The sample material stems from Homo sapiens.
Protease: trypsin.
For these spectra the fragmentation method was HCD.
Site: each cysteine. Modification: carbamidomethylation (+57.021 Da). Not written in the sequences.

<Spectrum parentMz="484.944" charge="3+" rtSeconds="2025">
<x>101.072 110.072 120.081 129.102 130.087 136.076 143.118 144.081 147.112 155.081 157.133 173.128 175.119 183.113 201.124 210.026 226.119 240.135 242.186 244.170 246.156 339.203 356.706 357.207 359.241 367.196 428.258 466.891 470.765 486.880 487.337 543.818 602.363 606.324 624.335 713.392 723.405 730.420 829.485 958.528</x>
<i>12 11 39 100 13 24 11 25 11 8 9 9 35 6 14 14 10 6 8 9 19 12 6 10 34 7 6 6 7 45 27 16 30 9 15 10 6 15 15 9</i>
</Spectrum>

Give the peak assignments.
101.07,immonium Q
155.08,a_2
175.12,y_1
226.12,a_3
242.19,internal LK
244.17,y_4++
246.16,y_2
339.20,a_4
356.71,y_6-H2O++
359.24,y_3
367.20,b_4
470.77,y_8-H2O++
487.34,y_4
543.82,y_9++
602.36,y_5
606.32,b_6-H2O
624.34,b_6
713.39,y_6-NH3
723.41,b_7
730.42,y_6
829.49,y_7
958.53,y_8

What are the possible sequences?
- [-17.0265]-QAALKEVQDKLAR [0.99]

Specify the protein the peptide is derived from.
Dynein axonemal heavy chain 7 (DNAH7, Q8WXX0), residues 2835 to 2847.

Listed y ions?
y1, y2, y3, y4, y5, y6, y7, y8 and y9.

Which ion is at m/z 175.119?
For m/z 175.119, the assignment is y_1: the last residue (R), charge 1+.

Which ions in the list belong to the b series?
b4, b6 and b7.